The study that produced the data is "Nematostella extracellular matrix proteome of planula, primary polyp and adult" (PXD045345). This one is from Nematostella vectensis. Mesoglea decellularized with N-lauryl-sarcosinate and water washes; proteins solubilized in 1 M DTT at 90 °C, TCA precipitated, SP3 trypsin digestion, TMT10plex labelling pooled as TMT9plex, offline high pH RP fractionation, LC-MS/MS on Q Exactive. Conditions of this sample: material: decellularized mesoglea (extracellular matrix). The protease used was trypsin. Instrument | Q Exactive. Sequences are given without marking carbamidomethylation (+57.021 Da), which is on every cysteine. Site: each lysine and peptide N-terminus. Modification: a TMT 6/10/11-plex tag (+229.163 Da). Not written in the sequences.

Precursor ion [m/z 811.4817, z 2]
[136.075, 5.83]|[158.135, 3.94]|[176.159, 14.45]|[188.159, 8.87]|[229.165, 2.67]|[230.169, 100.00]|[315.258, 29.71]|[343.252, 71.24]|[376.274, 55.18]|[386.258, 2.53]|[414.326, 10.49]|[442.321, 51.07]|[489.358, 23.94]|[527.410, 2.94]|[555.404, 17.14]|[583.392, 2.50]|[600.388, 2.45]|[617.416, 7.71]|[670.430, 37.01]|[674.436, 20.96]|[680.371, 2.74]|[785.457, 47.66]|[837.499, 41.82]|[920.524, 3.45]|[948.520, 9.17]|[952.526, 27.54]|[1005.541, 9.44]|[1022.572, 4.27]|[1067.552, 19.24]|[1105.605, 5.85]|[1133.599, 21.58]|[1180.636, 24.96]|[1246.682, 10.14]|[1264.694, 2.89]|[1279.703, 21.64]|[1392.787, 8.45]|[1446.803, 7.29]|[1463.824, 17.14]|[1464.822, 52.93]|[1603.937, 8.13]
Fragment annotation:
y1+: 376.274
y2+: 489.358
y3+: 617.416
y4+: 674.436
y5+: 837.499
y6+: 952.526
y7+: 1067.552
y8+: 1180.636
y9+: 1279.703
b1+: 343.252
b2+: 442.321
b3+: 555.404
b4+: 670.430
b5+: 785.457
b6+: 948.520
b7+: 1005.541
b8+: 1133.599
b9+: 1246.682
y3-NH3+: 600.388
a1+: 315.258
a2+: 414.326
a3+: 527.410
a6+: 920.524
a8+: 1105.605
immonium Y: 136.075
whole tag: 230.169
Top hit: LVLDDYGQIK, 99%
Elemental formula: C69[13C]8H126N14[15N]2O21; Calculated mass: 1620.9493 Da; Precursor mass error: -0.3 ppm; Intensity explained: 83%; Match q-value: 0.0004; Protein match: Major vault protein (NEMVEDRAFT_v1g190506, A7SJL4); Precursor neutral mass: 1620.949 Da; Residues whose order the peaks leave open: none